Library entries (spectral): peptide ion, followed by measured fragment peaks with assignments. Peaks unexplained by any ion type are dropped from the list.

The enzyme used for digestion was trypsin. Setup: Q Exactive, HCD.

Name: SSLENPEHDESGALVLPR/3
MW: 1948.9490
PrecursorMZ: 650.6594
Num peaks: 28
102.056 543 imm E
110.072 787 imm H
129.066 307 int GA
147.076 589 a2
157.134 999 int AL-CO
175.072 473 b2
175.119 314 y1
185.129 669 int AL
215.139 342 int LE-CO
242.150 223 int GAL
243.135 389 int LE
244.093 204 int EN
255.146 437 y2-NH3
270.145 497 b3-H2O
272.172 484 y2
385.256 703 y3
484.323 802 y4
597.313 405 y11++
597.408 425 y5
710.368 655 y13++
725.462 296 y7
767.387 294 y14++
812.506 360 y8
822.894 246 y15-H2O++
831.899 259 y15++
941.532 337 y9
1056.571 351 y10
1193.616 329 y11
Confidence: 0.99

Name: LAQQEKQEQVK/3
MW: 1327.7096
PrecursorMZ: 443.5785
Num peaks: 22
101.072 295 imm Q
102.056 229 imm E
129.103 999 y1-H2O
130.087 287 y1-NH3
147.113 432 y1
157.134 480 a2
185.129 182 b2
200.103 216 int AQ
240.098 115 int QE-H2O
246.181 140 y2
258.109 109 int QE
499.768 90 y8-H2O++
500.263 161 y8-NH3++
503.285 88 y4
563.797 252 y9-H2O++
564.293 388 y9-NH3++
608.324 384 y10++
631.342 109 y5
759.437 112 y6
888.477 117 y7
999.506 74 y8-NH3
1016.530 75 y8
Confidence: 0.99

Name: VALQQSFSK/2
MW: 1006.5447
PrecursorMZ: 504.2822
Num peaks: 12
101.072 270 imm Q
120.081 999 imm F
129.103 837 y1-H2O
130.087 329 y1-NH3
143.118 450 a2
147.113 274 y1
171.113 431 b2
234.146 87 y2
596.306 195 y5
707.334 216 y6-NH3
837.441 149 y7
908.479 150 y8
Confidence: 0.99